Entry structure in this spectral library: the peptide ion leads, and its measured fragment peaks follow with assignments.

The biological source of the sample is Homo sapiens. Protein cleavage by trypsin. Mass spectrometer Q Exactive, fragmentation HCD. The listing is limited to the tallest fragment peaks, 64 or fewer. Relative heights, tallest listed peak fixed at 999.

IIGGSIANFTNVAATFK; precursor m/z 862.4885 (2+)
120.0821(534) (imm. F)
129.0676(156)
129.1030(343) (y1-H2O)
130.0876(177) (y1-NH3)
136.0775(999)
147.1141(377) (y1)
159.0932(239)
169.0993(123)
175.1221(331)
199.1834(414) (a2)
201.1249(221)
212.1053(139)
215.1417(168)
221.1302(310)
227.1772(167) (b2)
229.1226(130)
240.0990(187)
242.1493(151) (int(VAA))
243.1384(151)
260.1990(143)
293.1161(188)
297.1578(161)
368.1738(122)
411.2274(124)
417.2210(122)
428.2523(150) (b5)
444.2250(168)
445.2169(189)
588.3224(175)
600.3414(286)
627.3823(190)
704.3662(195)
731.3038(150)
750.4073(132) (y7)
751.3794(195)
836.4564(213)
844.4153(125)
851.4553(240) (y8)
853.4185(123)
869.5175(255)
914.4556(147)
915.4659(220)
936.4222(162)
950.4769(155)
950.9785(217)
955.5278(161)
980.4732(125)
998.5256(212) (y9)
1007.0040(151)
1014.5007(154)
1055.5793(252)
1056.5443(129)
1084.5969(132)
1103.4978(141)
1109.6228(135)
1112.5712(451) (y10)
1113.5365(179)
1173.6198(184)
1183.6249(399) (y11)
1184.5754(284)
1189.5621(189)
1190.5254(133)
1497.7732(258) (y15)
1498.7546(200)
Probability correct: 0.99

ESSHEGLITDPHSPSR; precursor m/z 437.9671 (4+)
121.1049(29)
129.1039(115)
130.0873(35)
136.0784(55)
147.1145(61)
166.0627(123)
171.0791(64)
175.1218(138) (y1)
187.1091(33)
189.0904(57) (a2)
207.1275(72) (int(PH-CO))
212.1373(66)
213.0900(35) (int(DP))
217.0847(81) (b2)
225.0996(58) (int(SH))
235.1215(343) (int(PH))
258.2325(32)
283.1480(185) (y5-H2O²⁺)
292.1543(303) (y5²⁺)
297.1462(96)
312.1592(33)
322.1550(40) (int(PHS))
323.1632(35)
331.6743(261) (y6-H2O²⁺)
340.6812(999) (y6²⁺)
340.7726(48)
341.6929(61)
359.2054(155) (y3)
374.2130(29)
395.1768(58)
398.1975(39) (y7²⁺)
400.1792(52)
423.1677(95) (b4-H2O)
427.8690(38)
428.2304(96) (y4-H2O)
429.2203(46) (y4-NH3)
431.8730(52)
440.2219(32)
446.2416(542) (y4)
448.7164(167) (y8²⁺)
449.2240(80)
496.2579(36) (y9-H2O²⁺)
505.2627(77) (y9²⁺)
506.2428(29) (int(PHSPS))
524.2316(38)
542.2626(48)
543.3049(34)
552.2059(142) (b5-H2O)
565.3042(38)
583.3069(146) (y5)
584.2975(62)
591.2343(45)
599.7648(80)
600.3019(36)
609.2361(575) (b6-H2O)
610.2291(172)
611.2767(42)
680.3594(182) (y6)
681.3455(53)
694.3223(171)
695.3359(51)
722.3231(357) (b7-H2O)
740.3225(73) (b7)
896.4249(46) (y8)
Probability correct: 0.99

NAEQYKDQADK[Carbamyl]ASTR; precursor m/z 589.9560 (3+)
127.0876(177)
129.0687(100)
129.1029(575)
136.0782(181) (imm. Y)
141.0672(331)
158.0937(999) (a2)
175.1209(184) (y1)
186.0900(629) (b2)
213.7045(109)
240.1017(205)
258.1088(129)
292.1631(96)
298.1055(116) (b3-NH3)
315.1350(245) (b3)
316.1521(96)
363.2019(423) (y3)
434.2412(591) (y4)
526.2559(100)
545.0510(152)
549.2902(175)
560.2985(139)
564.2690(100)
573.2773(185) (y10-NH3²⁺)
581.7927(176) (y10²⁺)
588.3169(135) (y5-NH3)
605.3428(151) (y5)
636.3406(160)
641.8245(191)
654.8149(146) (y11-NH3²⁺)
663.3252(187) (y11²⁺)
668.2594(101)
697.3567(313)
702.7802(100)
703.3265(172) (b12²⁺)
705.8650(94)
709.8425(108)
710.3289(142)
710.8421(147)
711.7985(95)
718.3480(155) (y12-H2O²⁺)
718.8533(220) (y12-NH3²⁺)
719.3419(177)
720.3596(218) (y6)
723.3560(158)
761.3638(271)
761.8757(198)
770.3700(262)
774.3636(300)
774.8549(140)
775.8283(107)
782.8726(111) (y13-H2O²⁺)
783.3648(239) (y13-NH3²⁺)
784.3580(104)
791.4154(155) (y7)
791.8887(106) (y13²⁺)
792.3740(256)
794.4106(159)
805.8939(107)
810.8794(181)
823.8718(165)
832.3835(173)
991.4752(192)
1017.4584(152) (y9-NH3)
1034.4979(219) (y9)
Probability correct: 0.90

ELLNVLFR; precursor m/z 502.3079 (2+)
70.0661(252)
72.0818(194) (imm. V)
73.0475(42)
80.4229(27)
84.0454(54) (imm. E-H2O)
84.0819(80)
86.0976(999) (imm. L/I)
91.0587(52)
101.0731(70)
102.0564(79) (a1)
110.0725(167)
120.0826(142) (imm. F)
129.0644(42)
129.1041(108)
136.0777(119)
141.1034(26)
147.1158(55)
149.0472(190)
159.0949(37)
167.0579(319)
169.0986(41)
175.1224(83) (y1)
187.1123(42)
197.1330(82)
199.0720(32)
199.1817(42)
201.1268(74)
211.9498(74)
215.1429(158) (a2)
216.1010(50)
221.0870(50)
223.1597(36)
225.1248(41) (b2-H2O)
233.1703(42)
239.0991(79)
243.1360(325) (b2)
247.1124(35)
260.2017(71)
281.0572(95)
299.0651(748)
324.1744(33)
344.8891(29)
344.9788(148)
356.2191(64) (b3)
359.0295(138)
415.0385(260)
429.9707(32)
435.2752(56) (y3)
446.7141(65)
534.3401(53) (y4)
568.3123(32)
648.3864(126) (y5)
744.3802(61)
761.4650(88) (y6)
Probability correct: 0.98